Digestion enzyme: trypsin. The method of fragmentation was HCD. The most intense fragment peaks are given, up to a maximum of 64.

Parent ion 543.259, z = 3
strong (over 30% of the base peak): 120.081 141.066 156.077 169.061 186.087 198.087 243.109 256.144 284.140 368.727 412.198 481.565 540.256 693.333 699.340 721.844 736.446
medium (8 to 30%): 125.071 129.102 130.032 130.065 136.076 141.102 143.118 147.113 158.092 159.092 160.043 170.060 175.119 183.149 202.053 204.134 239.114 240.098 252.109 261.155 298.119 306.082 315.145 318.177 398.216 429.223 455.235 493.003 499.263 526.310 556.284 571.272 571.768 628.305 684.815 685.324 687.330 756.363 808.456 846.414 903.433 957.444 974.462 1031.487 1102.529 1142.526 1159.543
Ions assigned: 147.113: y1, 261.155: y2, 455.235: y3, 556.284: y4, 685.324: y5, 756.363: y6, 903.433: y7, 1031.487: y8, 1159.543: y9, 721.844: y11 2+, 481.565: y11 3+, 186.087: b2, 129.102: y1-H2O, 1142.526: y9-NH3, 571.272: y9-H2O 2+, 571.768: y9-NH3 2+, 169.061: b2-NH3, 158.092: a2, 412.198: int(PWQ), 540.256: int(PWQQ), 687.330: int(PWQQF), 120.081: immonium F, 159.092: immonium W
First choice: ANPWQQFAETH(cam)NK
Assignment confidence: 0.30
Competing matches: (cam)-ANPWQQFAETHNK (confidence 0.10); ANPWQQFAE(cam)THNK (confidence 0.10)